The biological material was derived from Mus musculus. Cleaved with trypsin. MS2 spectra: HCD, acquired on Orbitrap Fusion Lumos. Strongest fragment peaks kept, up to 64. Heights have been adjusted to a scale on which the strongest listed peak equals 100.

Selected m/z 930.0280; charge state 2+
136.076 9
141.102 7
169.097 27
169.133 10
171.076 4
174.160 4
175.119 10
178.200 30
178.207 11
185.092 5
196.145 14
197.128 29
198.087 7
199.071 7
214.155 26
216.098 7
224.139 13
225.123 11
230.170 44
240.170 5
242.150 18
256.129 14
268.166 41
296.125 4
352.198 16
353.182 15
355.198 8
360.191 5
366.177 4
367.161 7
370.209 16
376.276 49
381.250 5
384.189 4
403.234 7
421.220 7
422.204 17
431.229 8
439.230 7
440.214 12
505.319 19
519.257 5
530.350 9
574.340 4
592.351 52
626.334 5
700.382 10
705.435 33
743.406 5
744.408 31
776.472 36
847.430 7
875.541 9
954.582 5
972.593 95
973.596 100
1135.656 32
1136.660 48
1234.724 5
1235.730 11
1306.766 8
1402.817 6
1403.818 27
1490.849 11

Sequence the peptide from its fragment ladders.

A neutral mass of 1858.041 Da follows from the precursor at m/z 930.0280 with charge 2+.

y-ion series, C-terminus onward, starting at 19.018 (water plus a proton):
y1 376.276: +357.258 = K(+229.16)
y2 505.319: +129.043 = E
y3 592.351: +87.032 = S
y4 705.435: +113.084 = L/I
y5 776.472: +71.037 = A
y6 875.541: +99.069 = V
y7 972.593: +97.052 = P
y8 1135.656: +163.063 = Y
y9 1234.724: +99.068 = V
y11 1402.817: +168.093 = maybe A + P; order not shown
End of the y ladder to MH+: 456.23 = a gap (residues unknown)

b series, read from the N-terminus, beginning at a proton (1.007):
b2 242.150: +241.143 = maybe L/I + Q; order not shown
b3 370.209: +128.059 = Q

The complement of y 1402.817 lies 87.03 from b 370.209: S

So far the sequence reads (241.143 Da)QS(168.093 Da)VYPVALSEK[TMT6plex], with masses in place of the unread parts. Each L may be isoleucine.

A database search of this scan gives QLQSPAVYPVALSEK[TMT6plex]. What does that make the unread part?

The gap of 241.143 is QL, calculated 241.143.
The gap of 168.093 is PA, calculated 168.090.
Total: 1858.040 Da calculated, 1858.041 Da from the precursor.

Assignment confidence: very strong
Peaks accounted for:
  136.076 immonium Y
  141.102 internal-PA-CO
  169.097 internal-PA
  169.133 internal-PV-CO
  185.092 internal-SP
  197.128 internal-PV
  198.087 internal-QS-H2O
  214.155 a2
  216.098 internal-QS
  224.139 b2-H2O
  225.123 b2-NH3
  230.170 tag ion
  242.150 b2
  256.129 internal-SPA
  268.166 internal-PAV
  352.198 b3-H2O
  353.182 b3-NH3
  355.198 internal-SPAV
  360.191 internal-VYP
  370.209 b3
  376.276 y1
  381.250 internal-PVAL
  384.189 internal-QSPA
  431.229 internal-PAVY
  439.230 b4-H2O
  440.214 b4-NH3
  505.319 y2
  574.340 y3-H2O
  592.351 y3
  705.435 y4
  776.472 y5
  875.541 y6
  954.582 y7-H2O
  972.593 y7
  973.596 y7 13C
  1135.656 y8
  1234.724 y9
  1402.817 y11